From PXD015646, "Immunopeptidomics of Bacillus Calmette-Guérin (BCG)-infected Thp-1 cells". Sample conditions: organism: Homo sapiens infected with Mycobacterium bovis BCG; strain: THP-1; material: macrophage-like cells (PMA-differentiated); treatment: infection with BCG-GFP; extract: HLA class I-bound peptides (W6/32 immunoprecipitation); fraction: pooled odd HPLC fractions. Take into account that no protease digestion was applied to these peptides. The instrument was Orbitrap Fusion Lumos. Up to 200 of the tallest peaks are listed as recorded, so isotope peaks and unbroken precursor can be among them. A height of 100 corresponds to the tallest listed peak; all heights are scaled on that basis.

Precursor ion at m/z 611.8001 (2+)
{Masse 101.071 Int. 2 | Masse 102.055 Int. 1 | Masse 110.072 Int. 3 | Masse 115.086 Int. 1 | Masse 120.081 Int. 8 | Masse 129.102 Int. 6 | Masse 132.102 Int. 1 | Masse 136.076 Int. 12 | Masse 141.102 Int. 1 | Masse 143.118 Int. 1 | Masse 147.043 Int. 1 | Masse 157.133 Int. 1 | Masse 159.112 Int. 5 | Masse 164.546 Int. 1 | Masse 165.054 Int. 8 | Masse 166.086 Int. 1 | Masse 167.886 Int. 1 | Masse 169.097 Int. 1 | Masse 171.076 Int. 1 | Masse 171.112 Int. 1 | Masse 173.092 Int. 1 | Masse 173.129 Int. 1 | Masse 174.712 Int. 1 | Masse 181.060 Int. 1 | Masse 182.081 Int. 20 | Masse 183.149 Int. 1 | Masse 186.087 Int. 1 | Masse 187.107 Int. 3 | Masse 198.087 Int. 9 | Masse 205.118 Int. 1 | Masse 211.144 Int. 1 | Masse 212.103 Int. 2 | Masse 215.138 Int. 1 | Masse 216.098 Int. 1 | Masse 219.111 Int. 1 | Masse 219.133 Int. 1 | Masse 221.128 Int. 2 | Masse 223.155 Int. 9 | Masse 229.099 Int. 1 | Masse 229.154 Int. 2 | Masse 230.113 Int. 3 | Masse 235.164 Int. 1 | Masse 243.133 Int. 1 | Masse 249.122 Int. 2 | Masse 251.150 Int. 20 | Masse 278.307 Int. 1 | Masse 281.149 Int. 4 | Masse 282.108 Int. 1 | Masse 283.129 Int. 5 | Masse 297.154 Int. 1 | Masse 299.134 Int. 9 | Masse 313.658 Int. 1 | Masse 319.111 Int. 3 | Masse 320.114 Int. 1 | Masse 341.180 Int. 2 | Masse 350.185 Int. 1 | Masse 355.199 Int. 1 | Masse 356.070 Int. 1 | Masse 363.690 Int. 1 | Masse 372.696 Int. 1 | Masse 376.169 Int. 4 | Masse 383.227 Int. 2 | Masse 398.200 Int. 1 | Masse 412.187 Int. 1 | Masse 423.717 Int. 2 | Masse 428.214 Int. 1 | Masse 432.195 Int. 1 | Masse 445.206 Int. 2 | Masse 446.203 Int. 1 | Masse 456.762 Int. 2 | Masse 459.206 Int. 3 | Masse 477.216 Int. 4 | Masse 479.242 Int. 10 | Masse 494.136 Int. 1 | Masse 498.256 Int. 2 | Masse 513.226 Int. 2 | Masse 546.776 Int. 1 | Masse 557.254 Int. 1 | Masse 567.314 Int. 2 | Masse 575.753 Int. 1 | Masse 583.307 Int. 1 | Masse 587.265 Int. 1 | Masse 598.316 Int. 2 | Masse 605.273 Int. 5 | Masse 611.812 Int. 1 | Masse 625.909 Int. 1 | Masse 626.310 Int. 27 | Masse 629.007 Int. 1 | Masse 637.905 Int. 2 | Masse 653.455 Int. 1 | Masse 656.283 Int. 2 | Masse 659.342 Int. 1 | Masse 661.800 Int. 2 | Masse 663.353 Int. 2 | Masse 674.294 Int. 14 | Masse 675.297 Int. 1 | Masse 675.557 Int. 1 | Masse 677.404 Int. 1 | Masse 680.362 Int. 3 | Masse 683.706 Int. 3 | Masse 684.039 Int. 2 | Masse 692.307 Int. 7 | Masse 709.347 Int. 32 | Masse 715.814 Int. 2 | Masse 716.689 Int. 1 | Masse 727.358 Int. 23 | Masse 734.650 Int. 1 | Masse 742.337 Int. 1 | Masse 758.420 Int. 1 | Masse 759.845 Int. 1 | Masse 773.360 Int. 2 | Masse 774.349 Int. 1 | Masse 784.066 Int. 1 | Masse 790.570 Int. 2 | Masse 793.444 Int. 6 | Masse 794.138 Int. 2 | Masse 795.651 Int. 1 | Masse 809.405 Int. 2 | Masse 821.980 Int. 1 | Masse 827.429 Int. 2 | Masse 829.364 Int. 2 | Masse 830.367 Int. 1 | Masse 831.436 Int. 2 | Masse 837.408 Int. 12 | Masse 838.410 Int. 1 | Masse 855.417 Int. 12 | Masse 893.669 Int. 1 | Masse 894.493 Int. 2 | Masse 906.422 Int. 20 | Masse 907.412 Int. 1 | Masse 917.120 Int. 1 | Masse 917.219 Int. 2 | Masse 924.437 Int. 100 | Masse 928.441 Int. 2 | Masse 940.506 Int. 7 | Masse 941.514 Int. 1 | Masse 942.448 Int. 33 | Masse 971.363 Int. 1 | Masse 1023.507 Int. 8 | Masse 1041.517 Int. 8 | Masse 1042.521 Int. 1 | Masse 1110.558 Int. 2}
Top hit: HIPMFTQSVY
Certainty: confident
Chemical formula: C57H83N13O15S
Share of listed intensity explained: 67%
Backbone bonds with an ion: 7 of 9
Neutral mass: 1221.586 Da
Order not fixed by the main ion series: H1-I2, P3-M4
Annotated peaks:
m/z 101.071: imm(Q)
m/z 110.072: imm(H)
m/z 120.081: imm(F)
m/z 136.076: imm(Y)
m/z 159.112: int SV-28
m/z 169.097: int SV-18
m/z 182.081: y1
m/z 183.149: int IP-28
m/z 187.107: int SV
m/z 198.087: int QS-18
m/z 211.144: int IP
m/z 212.103: int TQ-18
m/z 216.098: int QS
m/z 221.128: int FT-28
m/z 223.155: a2
m/z 229.099: int PM
m/z 230.113: int TQ
m/z 249.122: int FT
m/z 251.150: b2
m/z 281.149: y2
m/z 313.658: b5^2+
m/z 376.169: int PMF
m/z 428.214: b7^2+
m/z 477.216: int PMFT
m/z 479.242: b4
m/z 598.316: a5
m/z 605.273: int PMFTQ
m/z 626.310: b5
m/z 692.307: int PMFTQS
m/z 709.347: b6-18
m/z 727.358: b6
m/z 837.408: b7-18
m/z 838.410: b7-18 isotope
m/z 855.417: b7
m/z 924.437: b8-18
m/z 942.448: b8
m/z 1023.507: b9-18
m/z 1041.517: b9
m/z 1042.521: b9 isotope